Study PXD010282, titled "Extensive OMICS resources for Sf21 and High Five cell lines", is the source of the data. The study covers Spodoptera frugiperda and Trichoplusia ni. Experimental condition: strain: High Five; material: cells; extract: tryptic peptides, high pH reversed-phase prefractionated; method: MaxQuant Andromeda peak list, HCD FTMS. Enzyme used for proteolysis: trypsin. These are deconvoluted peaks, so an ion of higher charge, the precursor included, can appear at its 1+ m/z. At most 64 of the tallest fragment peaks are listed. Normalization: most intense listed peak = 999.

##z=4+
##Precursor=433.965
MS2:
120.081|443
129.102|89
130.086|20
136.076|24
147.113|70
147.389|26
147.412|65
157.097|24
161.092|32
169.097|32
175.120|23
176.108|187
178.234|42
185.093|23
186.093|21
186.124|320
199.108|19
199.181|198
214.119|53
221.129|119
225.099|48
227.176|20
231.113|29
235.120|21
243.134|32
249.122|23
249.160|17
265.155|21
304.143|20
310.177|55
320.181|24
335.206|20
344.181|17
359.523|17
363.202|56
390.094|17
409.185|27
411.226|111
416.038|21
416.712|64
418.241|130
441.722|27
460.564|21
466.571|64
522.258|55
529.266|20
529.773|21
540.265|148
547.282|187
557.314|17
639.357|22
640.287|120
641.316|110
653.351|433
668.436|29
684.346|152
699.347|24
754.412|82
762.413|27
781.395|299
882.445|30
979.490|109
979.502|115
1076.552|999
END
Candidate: FTSPSHPPTPHEGVSR
Match confidence: 0.99
Modified residues: none
Theoretical neutral mass: 1731.8329 Da
Explained intensity: 52%
Bond coverage: 11 of 15
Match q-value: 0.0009
Source protein: Glutamate--cysteine ligase (LOC113492726, A0A7E5VCZ2)
Position in protein: 189-204
Peptide ends: one end was not made by the enzyme
Fragment ions: [(120.081, "F immonium"), (129.102, "int GV-CO"), (157.097, "int GV"), (175.120, "y1+"), (185.093, "int SP"), (199.108, "int PT"), (221.129, "a2+"), (225.099, "int SH"), (231.113, "b2-H2O+"), (235.120, "int HP"), (249.122, "b2+"), (359.523, "y10+++"), (409.185, "int SPSH"), (418.241, "y4+"), (441.722, "y8++"), (466.571, "y13+++"), (529.266, "y15+++"), (529.773, "y10-H2O++"), (547.282, "y5+"), (684.346, "y6+"), (699.347, "y13++"), (781.395, "y7+"), (882.445, "y8+"), (979.490, "y9+"), (1076.552, "y10+")]